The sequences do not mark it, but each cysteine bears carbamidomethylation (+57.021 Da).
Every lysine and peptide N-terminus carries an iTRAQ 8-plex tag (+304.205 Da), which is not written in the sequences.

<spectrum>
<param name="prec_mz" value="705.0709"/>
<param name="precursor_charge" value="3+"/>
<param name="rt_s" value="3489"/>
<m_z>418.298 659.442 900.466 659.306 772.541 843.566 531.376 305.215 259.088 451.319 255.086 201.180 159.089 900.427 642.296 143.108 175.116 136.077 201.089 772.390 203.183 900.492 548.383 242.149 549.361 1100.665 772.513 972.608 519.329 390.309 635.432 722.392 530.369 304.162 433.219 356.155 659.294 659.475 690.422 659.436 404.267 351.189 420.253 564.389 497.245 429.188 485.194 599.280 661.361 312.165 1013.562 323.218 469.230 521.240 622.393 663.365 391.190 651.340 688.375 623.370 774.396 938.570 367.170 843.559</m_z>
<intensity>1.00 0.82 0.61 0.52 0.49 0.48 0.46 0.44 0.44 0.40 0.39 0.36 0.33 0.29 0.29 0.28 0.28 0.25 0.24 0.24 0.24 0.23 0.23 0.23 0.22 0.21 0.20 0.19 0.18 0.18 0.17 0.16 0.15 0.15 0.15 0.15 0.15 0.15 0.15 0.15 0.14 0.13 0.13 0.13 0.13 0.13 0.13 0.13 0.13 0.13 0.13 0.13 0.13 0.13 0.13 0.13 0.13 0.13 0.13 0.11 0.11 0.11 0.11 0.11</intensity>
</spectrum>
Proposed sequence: IIQLAEQIGALPEEER, probability 99%
Modifications: only the fixed ones
Matched intensity: 33%
Fragment matches: b1 418.298; b3 659.442; b2 531.376; cleaved tag 305.215; y8 900.427; y1 175.116; y6 772.390; int IGA 242.149; b7 1100.665; b4 772.513; b6 972.608; a1 390.309; y2 304.162; y5 659.294; int LPEE 469.230; b5 843.559

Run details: organism=Arachis hypogaea. Recorded for this sample: run type: fraction series; material: shell; extract: high-pH reversed-phase peptide fraction; itraq channels: mixed treatment conditions. The enzyme used for digestion was trypsin. Note that the instrument was TripleTOF 5600.